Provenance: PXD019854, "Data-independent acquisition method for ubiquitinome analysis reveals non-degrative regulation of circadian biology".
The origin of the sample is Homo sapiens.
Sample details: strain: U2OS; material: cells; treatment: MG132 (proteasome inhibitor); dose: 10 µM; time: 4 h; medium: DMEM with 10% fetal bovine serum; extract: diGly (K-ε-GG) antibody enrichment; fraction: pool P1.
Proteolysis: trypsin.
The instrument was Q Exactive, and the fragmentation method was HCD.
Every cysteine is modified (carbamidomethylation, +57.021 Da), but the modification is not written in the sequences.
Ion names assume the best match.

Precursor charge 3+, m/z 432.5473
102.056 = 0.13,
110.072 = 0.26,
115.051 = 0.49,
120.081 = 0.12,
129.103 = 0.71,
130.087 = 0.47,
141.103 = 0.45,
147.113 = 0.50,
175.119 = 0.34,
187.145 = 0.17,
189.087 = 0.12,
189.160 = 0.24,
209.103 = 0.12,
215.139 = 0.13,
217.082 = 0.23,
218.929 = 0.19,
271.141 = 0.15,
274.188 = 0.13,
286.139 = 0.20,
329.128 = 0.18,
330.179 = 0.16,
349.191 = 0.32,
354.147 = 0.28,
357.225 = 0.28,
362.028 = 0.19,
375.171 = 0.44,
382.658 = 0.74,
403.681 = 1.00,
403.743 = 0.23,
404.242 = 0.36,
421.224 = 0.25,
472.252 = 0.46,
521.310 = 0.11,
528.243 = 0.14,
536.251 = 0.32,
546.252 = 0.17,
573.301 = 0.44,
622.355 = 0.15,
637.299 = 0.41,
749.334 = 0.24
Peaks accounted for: 175.12 y1; 274.19 y2; 421.22 y3; 536.25 y4; 637.30 y5; 330.18 b2; 546.25 b4; 357.23 y3-64; 472.25 y4-64; 573.30 y5-64; 528.24 b4-18; 102.06 E immonium
Leading candidate: SK(gg)SEITDM(ox)VR, 0.99
PTMs: a diglycine remnant of ubiquitin on K2 and oxidation on M8
Monoisotopic mass: 1294.6187 Da
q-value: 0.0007
Protein match: Type II inositol 1,4,5-trisphosphate 5-phosphatase (INPP5B, P32019)
Taxon: Homo sapiens